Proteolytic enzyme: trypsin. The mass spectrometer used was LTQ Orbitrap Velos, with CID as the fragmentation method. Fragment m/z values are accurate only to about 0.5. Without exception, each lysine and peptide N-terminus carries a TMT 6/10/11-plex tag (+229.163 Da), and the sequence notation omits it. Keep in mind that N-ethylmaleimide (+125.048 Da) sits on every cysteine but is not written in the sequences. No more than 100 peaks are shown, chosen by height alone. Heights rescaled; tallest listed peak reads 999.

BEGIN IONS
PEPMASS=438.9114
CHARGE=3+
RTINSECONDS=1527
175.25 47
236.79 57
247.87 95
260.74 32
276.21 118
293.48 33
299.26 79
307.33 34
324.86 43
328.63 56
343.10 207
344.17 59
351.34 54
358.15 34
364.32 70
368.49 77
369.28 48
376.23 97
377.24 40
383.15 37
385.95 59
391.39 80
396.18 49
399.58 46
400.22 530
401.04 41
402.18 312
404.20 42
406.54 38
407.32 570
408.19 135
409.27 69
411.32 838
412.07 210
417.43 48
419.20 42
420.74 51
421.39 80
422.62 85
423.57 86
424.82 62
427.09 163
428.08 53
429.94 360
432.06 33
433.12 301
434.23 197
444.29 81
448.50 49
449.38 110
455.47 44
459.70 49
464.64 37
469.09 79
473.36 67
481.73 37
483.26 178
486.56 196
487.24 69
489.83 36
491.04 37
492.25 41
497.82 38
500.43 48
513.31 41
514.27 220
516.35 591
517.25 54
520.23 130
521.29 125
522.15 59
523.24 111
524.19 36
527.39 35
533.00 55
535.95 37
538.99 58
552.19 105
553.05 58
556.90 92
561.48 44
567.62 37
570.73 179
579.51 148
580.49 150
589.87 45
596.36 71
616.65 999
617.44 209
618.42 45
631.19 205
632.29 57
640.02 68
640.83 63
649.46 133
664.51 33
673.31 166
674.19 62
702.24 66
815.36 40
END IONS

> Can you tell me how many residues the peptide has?
Length: 8 residues.

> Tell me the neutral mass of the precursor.
Multiplying (m/z − 1.00728) by 3 gives a neutral mass of 1313.712 Da.

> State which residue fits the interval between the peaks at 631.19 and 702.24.
Between the peaks lies a gap of 71.05, matching alanine (A), for which the residue mass is 71.04.

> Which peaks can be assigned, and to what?
175.25 (y1); 516.35 (y3); 631.19 (y4); 702.24 (y5); 815.36 (y6); 500.43 (b2); 400.22 (b5 2+); 514.27 (b6 2+); 570.73 (b7 2+); 483.26 (b2-NH3); 433.12 (prec-H2O 3+); 517.25 (y3 M+1); 632.29 (y4 M+1)

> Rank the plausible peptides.
RNLADCLR (confident)

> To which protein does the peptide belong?
Proteasome subunit beta type-2 (Psmb2, Q9R1P3), residues 86 to 93.

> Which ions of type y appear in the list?
y1, y3, y4, y5 and y6.

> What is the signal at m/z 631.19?
That peak, m/z 631.19, is y4: the last 4 residues (DCLR), charge 1+.

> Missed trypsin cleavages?
1, C-terminal to R1.